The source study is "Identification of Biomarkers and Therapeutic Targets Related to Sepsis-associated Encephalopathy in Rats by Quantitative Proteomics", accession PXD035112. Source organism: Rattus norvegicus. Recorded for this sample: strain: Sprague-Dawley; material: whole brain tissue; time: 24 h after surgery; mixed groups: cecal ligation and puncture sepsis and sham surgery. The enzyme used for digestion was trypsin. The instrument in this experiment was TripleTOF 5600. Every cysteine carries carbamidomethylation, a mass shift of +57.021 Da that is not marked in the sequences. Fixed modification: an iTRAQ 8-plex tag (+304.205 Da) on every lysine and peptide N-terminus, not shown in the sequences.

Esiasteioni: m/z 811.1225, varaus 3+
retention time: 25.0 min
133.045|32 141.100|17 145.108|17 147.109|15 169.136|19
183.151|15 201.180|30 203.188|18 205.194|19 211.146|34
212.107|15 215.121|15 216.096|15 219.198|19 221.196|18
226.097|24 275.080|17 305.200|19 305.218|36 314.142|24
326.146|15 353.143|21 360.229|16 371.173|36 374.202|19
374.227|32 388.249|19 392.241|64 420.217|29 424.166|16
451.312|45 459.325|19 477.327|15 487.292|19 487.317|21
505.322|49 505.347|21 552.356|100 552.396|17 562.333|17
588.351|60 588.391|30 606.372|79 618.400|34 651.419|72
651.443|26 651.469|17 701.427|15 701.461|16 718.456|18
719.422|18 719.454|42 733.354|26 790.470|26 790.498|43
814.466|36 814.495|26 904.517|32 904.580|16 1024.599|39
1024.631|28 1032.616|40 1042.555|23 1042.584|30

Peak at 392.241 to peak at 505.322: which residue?
Gap of 113.081 observed, consistent with residue mass 113.084 for leucine or isoleucine (L/I).

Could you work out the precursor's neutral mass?
Subtract 1.00728 from the m/z and multiply the result by 3: 2430.346 Da.

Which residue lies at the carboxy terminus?
K (lysine).

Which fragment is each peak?
314.142	int. ANQ
371.173	int. CPL
374.202	int. PLY
392.241	b1
451.312	y1
477.327	a2
487.317	b2-H2O
505.322	b2
552.356	y2
588.351	b3-H2O
606.372	b3
651.443	y3
701.461	b4-H2O
719.454	b4
790.498	b5
814.495	y4
904.517	b6
1024.631	y6
1032.616	b7

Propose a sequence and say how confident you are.
SITIANQTNCPLYVTK, 99%

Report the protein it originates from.
Dihydropyrimidinase-related protein 2 (Dpysl2, P47942), residues 239 to 254.

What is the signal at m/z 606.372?
m/z 606.372: b3, the first 3 residues (SIT), charge 1+.

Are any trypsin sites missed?
No missed sites.

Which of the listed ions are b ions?
b1, b2, b3, b4, b5, b6 and b7.